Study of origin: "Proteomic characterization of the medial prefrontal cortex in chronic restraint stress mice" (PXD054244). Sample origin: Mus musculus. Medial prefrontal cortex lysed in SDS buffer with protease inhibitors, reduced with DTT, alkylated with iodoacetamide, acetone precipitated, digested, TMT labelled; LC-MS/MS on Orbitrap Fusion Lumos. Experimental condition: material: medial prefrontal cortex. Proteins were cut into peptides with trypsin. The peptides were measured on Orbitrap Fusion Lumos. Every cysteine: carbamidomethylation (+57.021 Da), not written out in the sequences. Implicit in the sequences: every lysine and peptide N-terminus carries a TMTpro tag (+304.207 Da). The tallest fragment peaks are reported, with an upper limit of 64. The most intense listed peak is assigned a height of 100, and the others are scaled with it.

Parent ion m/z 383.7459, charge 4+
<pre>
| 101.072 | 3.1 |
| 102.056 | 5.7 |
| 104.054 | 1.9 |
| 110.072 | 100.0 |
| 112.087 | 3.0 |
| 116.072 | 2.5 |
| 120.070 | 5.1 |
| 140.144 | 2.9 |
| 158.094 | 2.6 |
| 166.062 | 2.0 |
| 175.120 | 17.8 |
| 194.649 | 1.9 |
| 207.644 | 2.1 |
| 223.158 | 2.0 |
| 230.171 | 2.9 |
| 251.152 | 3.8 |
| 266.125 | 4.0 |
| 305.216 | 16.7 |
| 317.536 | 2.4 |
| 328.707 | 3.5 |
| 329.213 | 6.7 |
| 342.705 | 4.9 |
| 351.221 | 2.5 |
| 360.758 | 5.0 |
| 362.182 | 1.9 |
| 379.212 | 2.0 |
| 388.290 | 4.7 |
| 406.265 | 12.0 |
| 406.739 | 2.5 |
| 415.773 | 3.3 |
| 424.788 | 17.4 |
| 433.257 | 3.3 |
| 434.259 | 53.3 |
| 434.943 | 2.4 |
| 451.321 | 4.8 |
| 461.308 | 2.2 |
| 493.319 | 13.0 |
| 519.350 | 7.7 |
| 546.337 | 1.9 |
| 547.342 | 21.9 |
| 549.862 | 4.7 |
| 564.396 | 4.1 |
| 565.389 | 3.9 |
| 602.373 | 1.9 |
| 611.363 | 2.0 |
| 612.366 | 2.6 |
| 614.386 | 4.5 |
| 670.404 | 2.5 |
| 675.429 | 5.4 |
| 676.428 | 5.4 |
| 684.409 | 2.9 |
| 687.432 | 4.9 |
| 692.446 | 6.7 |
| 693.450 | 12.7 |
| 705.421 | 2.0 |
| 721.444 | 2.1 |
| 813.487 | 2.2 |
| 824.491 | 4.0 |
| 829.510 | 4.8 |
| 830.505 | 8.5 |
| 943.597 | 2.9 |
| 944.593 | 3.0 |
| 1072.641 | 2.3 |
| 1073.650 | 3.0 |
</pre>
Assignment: ELHQLKR
Probability correct: 0.98
Modified residues: only the fixed ones
Calculated monoisotopic mass: 1530.9491 Da
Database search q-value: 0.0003
Taxon: Mus musculus
Order taken from the database: L5-K6
Fragment ions: 110.07 [imm(H)], 434.26 [b1], 547.34 [b2], 175.12 [y1], 424.79 [y4^2], 305.22 [cleaved tag], 493.32 [y5^2], 406.27 [a1], 519.35 [a2], 329.21 [y5^3], 102.06 [imm(E)], 360.76 [y3^2], 342.71 [b3^2], 549.86 [y6^2], 266.13 [internal HQ], 251.15 [internal LH], 101.07 [imm(Q)], 112.09 [imm(R-17)], 684.41 [b3], 158.09 [y1-17], 406.74 [b4^2], 379.21 [internal LHQ], 223.16 [internal LH-28]